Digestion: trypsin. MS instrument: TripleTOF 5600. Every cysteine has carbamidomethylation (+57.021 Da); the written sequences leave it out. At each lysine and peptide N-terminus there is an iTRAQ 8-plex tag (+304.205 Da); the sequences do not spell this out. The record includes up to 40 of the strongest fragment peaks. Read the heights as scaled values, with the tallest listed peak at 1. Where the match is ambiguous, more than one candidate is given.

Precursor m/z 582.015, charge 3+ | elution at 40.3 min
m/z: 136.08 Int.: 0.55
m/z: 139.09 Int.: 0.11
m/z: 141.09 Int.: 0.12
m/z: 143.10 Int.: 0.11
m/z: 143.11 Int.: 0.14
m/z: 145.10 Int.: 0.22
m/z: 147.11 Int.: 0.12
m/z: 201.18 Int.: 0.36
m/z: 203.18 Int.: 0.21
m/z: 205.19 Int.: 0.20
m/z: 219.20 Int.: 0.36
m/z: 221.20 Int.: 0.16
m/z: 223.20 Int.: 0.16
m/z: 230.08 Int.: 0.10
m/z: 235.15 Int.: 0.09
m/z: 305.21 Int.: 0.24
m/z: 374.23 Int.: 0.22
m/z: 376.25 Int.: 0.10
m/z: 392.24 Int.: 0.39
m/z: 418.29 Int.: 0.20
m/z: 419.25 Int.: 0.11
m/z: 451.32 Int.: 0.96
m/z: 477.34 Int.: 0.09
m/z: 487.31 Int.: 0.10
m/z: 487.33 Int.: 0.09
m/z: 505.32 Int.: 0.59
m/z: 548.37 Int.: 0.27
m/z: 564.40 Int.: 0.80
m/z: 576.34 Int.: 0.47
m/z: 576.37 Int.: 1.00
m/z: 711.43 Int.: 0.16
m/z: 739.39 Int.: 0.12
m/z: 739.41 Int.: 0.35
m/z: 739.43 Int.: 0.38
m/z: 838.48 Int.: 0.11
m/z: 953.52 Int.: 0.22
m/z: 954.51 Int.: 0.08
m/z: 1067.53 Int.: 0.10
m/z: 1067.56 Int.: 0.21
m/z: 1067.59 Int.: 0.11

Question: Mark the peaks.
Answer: 451.32: y1; 564.40: y2; 392.24: b1; 505.32: b2; 576.37: b3; 739.43: b4; 838.48: b5; 953.52: b6; 1067.56: b7; 487.33: b2-H2O; 477.34: a2; 548.37: a3; 711.43: a4; 576.34: p-NH3³⁺; 136.08: Imm-Y

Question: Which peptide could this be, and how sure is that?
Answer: SLAYVDNILK (0.99)

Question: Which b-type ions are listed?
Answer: b1, b2, b3, b4, b5, b6 and b7.